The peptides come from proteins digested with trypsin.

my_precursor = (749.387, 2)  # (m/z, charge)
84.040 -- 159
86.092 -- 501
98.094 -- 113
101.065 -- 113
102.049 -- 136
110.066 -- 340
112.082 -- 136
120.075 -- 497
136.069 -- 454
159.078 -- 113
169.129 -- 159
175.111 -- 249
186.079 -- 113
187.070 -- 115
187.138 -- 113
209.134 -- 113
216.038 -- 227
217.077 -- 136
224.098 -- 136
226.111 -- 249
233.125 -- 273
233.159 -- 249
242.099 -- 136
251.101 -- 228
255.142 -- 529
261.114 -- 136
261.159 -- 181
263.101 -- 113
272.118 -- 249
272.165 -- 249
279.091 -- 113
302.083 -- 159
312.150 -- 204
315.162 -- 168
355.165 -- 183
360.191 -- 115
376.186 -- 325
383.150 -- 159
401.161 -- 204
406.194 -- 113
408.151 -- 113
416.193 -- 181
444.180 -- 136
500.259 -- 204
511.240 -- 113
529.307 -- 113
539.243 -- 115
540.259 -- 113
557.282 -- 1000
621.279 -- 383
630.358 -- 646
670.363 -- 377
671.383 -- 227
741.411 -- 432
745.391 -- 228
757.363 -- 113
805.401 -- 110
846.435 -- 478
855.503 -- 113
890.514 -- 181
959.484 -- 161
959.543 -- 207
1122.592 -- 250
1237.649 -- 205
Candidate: LFDYLTDTGSLPR
Probability: 99%
Chemical formula: C68H104N16O22; Monoisotopic mass: 1496.7511 Da; Backbone bonds with an ion: 8 of 12; Neutral mass: 1496.759 Da; Order not fixed by the main ion series: L1-F2, G9-L11, P12-R13
Annotated peaks: a2+ (233.159); y2-NH3+ (255.142); b2+ (261.159); y2+ (272.165); b3+ (376.186); y5+ (529.307); b4+ (539.243); y6+ (630.358); y7+ (745.391); y8+ (846.435); y9+ (959.543); y10+ (1122.592); y11+ (1237.649)